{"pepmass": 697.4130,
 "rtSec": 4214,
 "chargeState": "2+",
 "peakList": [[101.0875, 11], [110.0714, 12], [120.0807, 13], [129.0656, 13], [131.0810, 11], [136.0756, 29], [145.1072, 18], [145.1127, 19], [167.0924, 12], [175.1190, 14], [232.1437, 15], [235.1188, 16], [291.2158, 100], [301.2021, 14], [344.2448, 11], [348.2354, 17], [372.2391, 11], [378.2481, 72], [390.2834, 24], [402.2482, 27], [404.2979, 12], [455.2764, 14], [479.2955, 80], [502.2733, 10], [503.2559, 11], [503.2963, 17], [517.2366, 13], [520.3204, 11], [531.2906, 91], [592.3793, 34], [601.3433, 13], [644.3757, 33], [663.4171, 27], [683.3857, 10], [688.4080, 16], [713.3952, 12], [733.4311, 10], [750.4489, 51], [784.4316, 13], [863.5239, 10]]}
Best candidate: [iTRAQ4plex]-SLGEISALTSK[iTRAQ4plex]
Match probability: 99%
PTMs: an iTRAQ 4-plex tag on the N-terminus and an iTRAQ 4-plex tag on K11
Theoretical neutral mass: 1392.8068 Da
Precursor error: +3.3 ppm
Explained intensity: 62%
Cleavages seen: 9 of 10
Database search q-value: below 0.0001
Order not shown by the fragments: L2-G3
Assignments: 291.22 y1, 378.25 y2, 479.30 y3, 592.38 y4, 663.42 y5, 750.45 y6, 232.14 b1, 402.25 b3, 531.29 b4, 644.38 b5, 713.40 b6-H2O, 784.43 b7-H2O, 503.30 a4, 688.41 p-H2O 2+

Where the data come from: Sampled organism(s): Homo sapiens. Sample details: material: brain vessel tissue; groups in itraq mix: control and three intracranial aneurysm subgroups (pooled). Enzyme used for proteolysis: trypsin. Acquisition details: instrument LTQ Orbitrap, fragmentation HCD.